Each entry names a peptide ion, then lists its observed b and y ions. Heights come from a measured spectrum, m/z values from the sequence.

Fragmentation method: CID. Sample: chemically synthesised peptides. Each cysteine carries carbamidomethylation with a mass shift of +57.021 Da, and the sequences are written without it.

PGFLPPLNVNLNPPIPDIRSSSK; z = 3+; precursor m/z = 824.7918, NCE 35
302.150 Th / 6 <b3>
321.177 Th / 1 <y3>
339.201 Th / 2 <y6++>
408.209 Th / 1 <y4>
415.234 Th / 5 <b4>
445.241 Th / 1 <y8++>
512.287 Th / 2 <b5>
550.309 Th / 1 <y10++>
564.310 Th / 1 <y5>
598.835 Th / 12 <y11++>
609.340 Th / 1 <b6>
655.857 Th / 2 <y12++>
677.394 Th / 5 <y6>
712.399 Th / 3 <y13++>
722.424 Th / 2 <b7>
769.420 Th / 7 <y14++>
792.421 Th / 4 <y7>
818.954 Th / 1 <y15++>
836.466 Th / 1 <b8>
889.474 Th / 4 <y8>
932.518 Th / 1 <y17++>
935.535 Th / 2 <b9>
981.044 Th / 5 <y18++>
1002.558 Th / 2 <y9>
1029.571 Th / 100 <y19++>
1049.578 Th / 2 <b10>
1076.599 Th / 1 <b20++>
1086.113 Th / 8 <y20++>
1099.611 Th / 2 <y10>
1120.115 Th / 4 <b21++>
1159.647 Th / 4 <y21++>
1162.662 Th / 1 <b11>
1163.631 Th / 2 <b22++>
1188.158 Th / 2 <y22++>
1196.663 Th / 3 <y11>
1276.705 Th / 4 <b12>
1310.706 Th / 1 <y12>
1373.758 Th / 1 <b13>
1423.790 Th / 1 <y13>
1583.894 Th / 1 <b15>
1636.902 Th / 1 <y15>
1795.974 Th / 1 <b17>

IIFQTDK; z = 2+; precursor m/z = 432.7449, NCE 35
147.113 Th / 1 <y1>
227.175 Th / 27 <b2>
246.127 Th / 1 <y4++>
262.140 Th / 1 <y2>
319.661 Th / 1 <y5++>
363.187 Th / 1 <y3>
374.244 Th / 2 <b3>
376.203 Th / 1 <y6++>
491.246 Th / 3 <y4>
502.302 Th / 1 <b4>
603.350 Th / 1 <b5>
638.314 Th / 100 <y5>
718.377 Th / 1 <b6>
751.398 Th / 4 <y6>

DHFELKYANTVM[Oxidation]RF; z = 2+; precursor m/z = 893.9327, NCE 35
253.093 Th / 2 <b2>
322.187 Th / 2 <y2>
400.162 Th / 10 <b3>
467.227 Th / 1 <b7++>
469.223 Th / 4 <y3>
502.745 Th / 1 <b8++>
509.245 Th / 1 <y8++>
529.204 Th / 18 <b4>
568.291 Th / 4 <y4>
573.292 Th / 1 <y9++>
610.291 Th / 1 <b10++>
629.834 Th / 3 <y10++>
642.288 Th / 24 <b5>
669.339 Th / 5 <y5>
694.356 Th / 3 <y11++>
733.343 Th / 1 <b12++>
767.890 Th / 18 <y12++>
770.383 Th / 12 <b6>
783.382 Th / 14 <y6>
811.393 Th / 20 <b13++>
836.419 Th / 100 <y13++>
854.419 Th / 31 <y7>

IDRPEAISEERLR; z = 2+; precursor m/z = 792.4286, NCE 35
229.118 Th / 1 <b2>
288.203 Th / 2 <y2>
385.219 Th / 6 <b3>
395.214 Th / 1 <y6++>
398.222 Th / 1 <b7++>
441.738 Th / 1 <b8++>
444.304 Th / 4 <y3>
482.272 Th / 1 <b4>
487.275 Th / 1 <y8++>
506.259 Th / 1 <b9++>
573.347 Th / 7 <y4>
600.323 Th / 17 <y10++>
611.315 Th / 7 <b5>
648.831 Th / 16 <b11++>
678.373 Th / 100 <y11++>
682.352 Th / 1 <b6>
702.389 Th / 1 <y5>
705.373 Th / 12 <b12++>
795.436 Th / 1 <b7>
882.468 Th / 1 <b8>
902.505 Th / 1 <y7>
973.543 Th / 7 <y8>
1011.511 Th / 12 <b9>
1102.585 Th / 1 <y9>
1140.553 Th / 8 <b10>
1199.638 Th / 7 <y10>
1296.654 Th / 1 <b11>
1409.738 Th / 1 <b12>

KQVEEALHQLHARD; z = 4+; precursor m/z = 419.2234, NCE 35
129.084 Th / 6 <b2++>
134.045 Th / 1 <y1>
181.095 Th / 1 <y3++>
243.140 Th / 1 <b4++>
247.133 Th / 1 <y6+++>
249.625 Th / 4 <y4++>
257.161 Th / 1 <b2>
290.146 Th / 2 <y2>
292.819 Th / 18 <y7+++>
306.167 Th / 2 <y5++>
307.661 Th / 1 <b5++>
312.503 Th / 1 <b8+++>
330.514 Th / 14 <y8+++>
343.179 Th / 2 <b6++>
354.193 Th / 42 <y9+++>
356.229 Th / 4 <b3>
361.183 Th / 26 <y3>
370.196 Th / 4 <y6++>
392.884 Th / 1 <b10+++>
397.207 Th / 9 <y10+++>
438.725 Th / 100 <y7++>
462.249 Th / 1 <b12+++>
468.251 Th / 9 <b8++>
473.244 Th / 19 <y12+++>
485.272 Th / 7 <b4>
495.267 Th / 52 <y8++>
498.242 Th / 9 <y4>
515.930 Th / 17 <y13+++>
530.786 Th / 24 <y9++>
532.280 Th / 4 <b9++>
588.822 Th / 4 <b10++>
595.307 Th / 23 <y10++>
611.326 Th / 7 <y5>
614.314 Th / 11 <b5>
657.352 Th / 1 <b11++>
659.829 Th / 8 <y11++>
685.352 Th / 11 <b6>
709.363 Th / 1 <y12++>
739.385 Th / 7 <y6>
773.392 Th / 1 <y13++>
798.436 Th / 2 <b7>
876.443 Th / 1 <y7>
935.495 Th / 1 <b8>
989.528 Th / 1 <y8>

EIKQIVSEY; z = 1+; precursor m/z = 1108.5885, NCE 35
311.124 Th / 1 <y2>
371.229 Th / 5 <b3>
398.156 Th / 3 <y3>
497.224 Th / 5 <y4>
499.287 Th / 21 <b4>
610.308 Th / 8 <y5>
612.372 Th / 26 <b5>
711.440 Th / 51 <b6>
738.367 Th / 15 <y6>
798.472 Th / 24 <b7>
866.462 Th / 51 <y7>
927.515 Th / 100 <b8>
979.546 Th / 24 <y8>

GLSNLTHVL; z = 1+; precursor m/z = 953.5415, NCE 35
368.229 Th / 5 <y3>
372.188 Th / 1 <b4>
469.277 Th / 3 <y4>
485.272 Th / 1 <b5>
582.361 Th / 1 <y5>
586.320 Th / 1 <b6>
696.404 Th / 2 <y6>
723.378 Th / 20 <b7>
783.436 Th / 3 <y7>
822.447 Th / 100 <b8>
896.520 Th / 1 <y8>

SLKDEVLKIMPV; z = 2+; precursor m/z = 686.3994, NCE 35
201.123 Th / 2 <b2>
215.139 Th / 30 <y2>
329.218 Th / 2 <b3>
346.180 Th / 12 <y3>
393.224 Th / 1 <b7++>
400.259 Th / 1 <y7++>
444.245 Th / 8 <b4>
457.271 Th / 4 <b8++>
459.264 Th / 2 <y4>
513.813 Th / 2 <b9++>
522.294 Th / 32 <y9++>
573.288 Th / 15 <b5>
579.334 Th / 19 <b10++>
586.341 Th / 59 <y10++>
587.359 Th / 34 <y5>
627.860 Th / 33 <b11++>
642.883 Th / 5 <y11++>
672.356 Th / 9 <b6>
700.443 Th / 10 <y6>
785.440 Th / 15 <b7>
799.511 Th / 4 <y7>
913.535 Th / 10 <b8>
928.554 Th / 5 <y8>
1026.619 Th / 20 <b9>
1043.581 Th / 11 <y9>
1157.660 Th / 100 <b10>
1171.676 Th / 7 <y10>
1254.713 Th / 1 <b11>

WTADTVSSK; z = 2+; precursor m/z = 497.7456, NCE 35
147.113 Th / 1 <y1>
210.626 Th / 1 <y4++>
234.145 Th / 6 <y2>
261.150 Th / 1 <y5++>
288.134 Th / 28 <b2>
318.664 Th / 1 <y6++>
321.177 Th / 25 <y3>
354.182 Th / 1 <y7++>
359.171 Th / 1 <b3>
404.706 Th / 1 <y8++>
420.245 Th / 10 <y4>
474.198 Th / 3 <b4>
521.293 Th / 7 <y5>
575.246 Th / 1 <b5>
636.320 Th / 14 <y6>
674.314 Th / 1 <b6>
707.357 Th / 100 <y7>
761.346 Th / 1 <b7>
808.405 Th / 16 <y8>
848.378 Th / 1 <b8>

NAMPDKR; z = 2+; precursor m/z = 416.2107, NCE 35
175.119 Th / 21 <y1>
186.087 Th / 13 <b2>
258.150 Th / 4 <y4++>
303.214 Th / 100 <y2>
317.128 Th / 58 <b3>
323.671 Th / 24 <y5++>
329.155 Th / 2 <b6++>
359.189 Th / 16 <y6++>
515.294 Th / 88 <y4>
529.208 Th / 15 <b5>
646.334 Th / 27 <y5>
657.302 Th / 1 <b6>
717.371 Th / 3 <y6>